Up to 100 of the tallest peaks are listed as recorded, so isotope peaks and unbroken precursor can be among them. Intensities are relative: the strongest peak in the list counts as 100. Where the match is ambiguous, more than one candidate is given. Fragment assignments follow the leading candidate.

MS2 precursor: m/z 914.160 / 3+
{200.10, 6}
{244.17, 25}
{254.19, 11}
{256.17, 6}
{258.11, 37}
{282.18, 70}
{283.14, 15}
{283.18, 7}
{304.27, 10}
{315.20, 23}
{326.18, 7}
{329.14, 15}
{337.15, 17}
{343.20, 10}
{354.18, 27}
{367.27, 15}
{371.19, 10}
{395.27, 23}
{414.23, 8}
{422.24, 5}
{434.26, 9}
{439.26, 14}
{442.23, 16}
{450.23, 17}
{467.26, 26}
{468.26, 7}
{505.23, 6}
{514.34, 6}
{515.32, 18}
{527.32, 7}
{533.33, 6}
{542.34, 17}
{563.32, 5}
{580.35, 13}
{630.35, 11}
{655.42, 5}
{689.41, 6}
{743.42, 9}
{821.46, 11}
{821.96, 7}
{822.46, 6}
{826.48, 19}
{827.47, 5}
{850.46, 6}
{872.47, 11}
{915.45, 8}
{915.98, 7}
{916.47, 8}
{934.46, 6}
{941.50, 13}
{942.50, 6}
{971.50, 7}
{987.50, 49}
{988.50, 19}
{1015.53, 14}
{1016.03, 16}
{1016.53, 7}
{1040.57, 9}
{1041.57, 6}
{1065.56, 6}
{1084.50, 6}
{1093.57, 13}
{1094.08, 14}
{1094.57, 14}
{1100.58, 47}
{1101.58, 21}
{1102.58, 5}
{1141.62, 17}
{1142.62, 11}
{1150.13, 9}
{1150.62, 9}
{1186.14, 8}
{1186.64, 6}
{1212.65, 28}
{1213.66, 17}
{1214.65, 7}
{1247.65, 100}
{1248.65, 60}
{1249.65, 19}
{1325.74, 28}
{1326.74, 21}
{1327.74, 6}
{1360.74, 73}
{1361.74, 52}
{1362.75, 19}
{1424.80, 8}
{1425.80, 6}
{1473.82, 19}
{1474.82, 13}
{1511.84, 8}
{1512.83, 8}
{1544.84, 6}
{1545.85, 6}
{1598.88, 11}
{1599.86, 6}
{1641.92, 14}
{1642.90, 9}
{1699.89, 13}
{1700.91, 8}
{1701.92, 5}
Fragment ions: y4 = 434.26, y5 = 533.33, y7 = 689.41, y8 = 826.48, y9 = 941.50, y10 = 1040.57, y11 = 1141.62, y12 = 1212.65, y13 = 1325.74, y14 = 1424.80, y15 = 1511.84, y16 = 1598.88, y17++ = 850.46, y18++ = 915.98, y20++ = 1015.53, y22++ = 1093.57, y23++ = 1150.13, b3 = 258.11, b4 = 371.19, b5 = 442.23, b17 = 1599.86, y5-H2O = 515.32, y19-NH3++ = 971.50, a4 = 343.20, a5 = 414.23, internal AIA = 256.17, y20++ isotope = 1016.03, y20++ 2nd isotope = 1016.53, y10 isotope = 1041.57, y22++ isotope = 1094.08, y11 isotope = 1142.62, y23++ isotope = 1150.62, y12 isotope = 1213.66, y13 isotope = 1326.74, y13 2nd isotope = 1327.74, y14 isotope = 1425.80
ID: GEAIALGVAQMTSSVIATVDHGVVSTVK (prob. 0.99)
PTMs: none; Elemental formula: C118H202N32O40S; Protein's organism: Toxoplasma gondii; Neutral mass: 2739.458 Da

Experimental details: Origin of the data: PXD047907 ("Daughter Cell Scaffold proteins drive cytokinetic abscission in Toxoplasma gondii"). Derived from Toxoplasma gondii GT1. Sample conditions: material: tachyzoites. The proteins had been digested by trypsin. The peptides were measured on Q Exactive.